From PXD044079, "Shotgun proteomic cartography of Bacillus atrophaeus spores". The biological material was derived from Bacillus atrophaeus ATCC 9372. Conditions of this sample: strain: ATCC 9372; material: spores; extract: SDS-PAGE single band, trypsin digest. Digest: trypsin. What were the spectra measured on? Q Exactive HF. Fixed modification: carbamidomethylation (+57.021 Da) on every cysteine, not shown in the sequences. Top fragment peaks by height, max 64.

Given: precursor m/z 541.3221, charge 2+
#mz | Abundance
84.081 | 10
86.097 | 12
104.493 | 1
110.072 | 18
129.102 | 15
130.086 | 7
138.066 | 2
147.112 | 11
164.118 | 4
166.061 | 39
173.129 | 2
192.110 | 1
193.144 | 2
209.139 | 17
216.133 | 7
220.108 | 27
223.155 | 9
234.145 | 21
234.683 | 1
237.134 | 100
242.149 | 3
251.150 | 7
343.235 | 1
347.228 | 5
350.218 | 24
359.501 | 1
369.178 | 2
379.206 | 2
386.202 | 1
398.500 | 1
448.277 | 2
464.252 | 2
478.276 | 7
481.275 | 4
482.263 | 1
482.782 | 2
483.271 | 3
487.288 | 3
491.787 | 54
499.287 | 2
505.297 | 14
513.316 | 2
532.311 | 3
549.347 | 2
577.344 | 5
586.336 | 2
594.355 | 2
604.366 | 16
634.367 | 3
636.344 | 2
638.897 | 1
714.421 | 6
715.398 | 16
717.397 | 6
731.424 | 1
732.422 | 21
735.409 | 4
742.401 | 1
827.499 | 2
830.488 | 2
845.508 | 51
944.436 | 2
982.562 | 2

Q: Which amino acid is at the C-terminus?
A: K, that is, lysine.

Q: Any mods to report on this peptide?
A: Nope.

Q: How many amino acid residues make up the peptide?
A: The peptide is 10 residues long.

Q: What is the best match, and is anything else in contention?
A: {"VHIQVGTLSK": "99%"}

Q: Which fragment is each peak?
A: 84.081 is imm(K-NH3); 86.097 is imm(L/I); 110.072 is imm(H); 129.102 is y(1)-H2O; 130.086 is y(1)-NH3; 147.112 is y(1); 209.139 is a(2); 216.133 is y(2)-H2O; 223.155 is int(HI-CO); 234.145 is y(2); 237.134 is b(2); 242.149 is int(IQ); 251.150 is int(HI); 347.228 is y(3); 350.218 is b(3); 379.206 is int(HIQ); 386.202 is int(QVGT); 448.277 is y(4); 478.276 is b(4); 482.782 is y(9)-H2O 2+; 483.271 is y(9)-NH3 2+; 487.288 is y(5)-H2O; 491.787 is y(9) 2+; 505.297 is y(5); 532.311 is prec-H2O 2+; 549.347 is a(5); 577.344 is b(5); 604.366 is y(6); 634.367 is b(6); 715.398 is y(7)-NH3; 717.397 is b(7)-H2O; 732.422 is y(7); 735.409 is b(7); 827.499 is y(8)-H2O; 830.488 is b(8)-H2O; 845.508 is y(8); 982.562 is y(9)